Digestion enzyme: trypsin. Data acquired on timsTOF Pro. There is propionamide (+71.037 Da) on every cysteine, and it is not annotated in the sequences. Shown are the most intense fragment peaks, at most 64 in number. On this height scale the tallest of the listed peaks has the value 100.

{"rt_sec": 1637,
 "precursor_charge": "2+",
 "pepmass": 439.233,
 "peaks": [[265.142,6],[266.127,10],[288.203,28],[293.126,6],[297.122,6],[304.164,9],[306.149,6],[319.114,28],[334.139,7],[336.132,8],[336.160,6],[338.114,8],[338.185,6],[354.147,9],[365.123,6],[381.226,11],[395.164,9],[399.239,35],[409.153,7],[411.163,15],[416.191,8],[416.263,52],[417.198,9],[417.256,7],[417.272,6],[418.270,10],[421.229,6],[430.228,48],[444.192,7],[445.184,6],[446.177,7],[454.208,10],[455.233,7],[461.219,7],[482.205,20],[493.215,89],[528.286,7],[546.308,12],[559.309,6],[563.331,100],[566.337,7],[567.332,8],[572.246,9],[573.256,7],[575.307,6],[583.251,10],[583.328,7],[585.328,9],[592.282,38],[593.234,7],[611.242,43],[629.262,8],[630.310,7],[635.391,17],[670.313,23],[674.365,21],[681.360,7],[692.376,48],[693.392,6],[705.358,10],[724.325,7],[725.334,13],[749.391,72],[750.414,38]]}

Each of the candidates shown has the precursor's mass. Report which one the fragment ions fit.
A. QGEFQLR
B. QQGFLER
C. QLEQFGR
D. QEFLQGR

A. b and y ion matches: 5 for A, 3 for B, 1 for C and 1 for D.

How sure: very strong, 99%
Peak annotations:
m/z 288.20: y2
m/z 416.26: y3
m/z 563.33: y4
m/z 692.38: y5
m/z 749.39: y6
m/z 399.24: y3-NH3
m/z 546.31: y4-NH3
m/z 674.37: y5-H2O
m/z 297.12: b3-H2O
m/z 444.19: b4-H2O
m/z 572.25: b5-H2O
m/z 430.23: precursor-H2O++
m/z 334.14: internal-GEF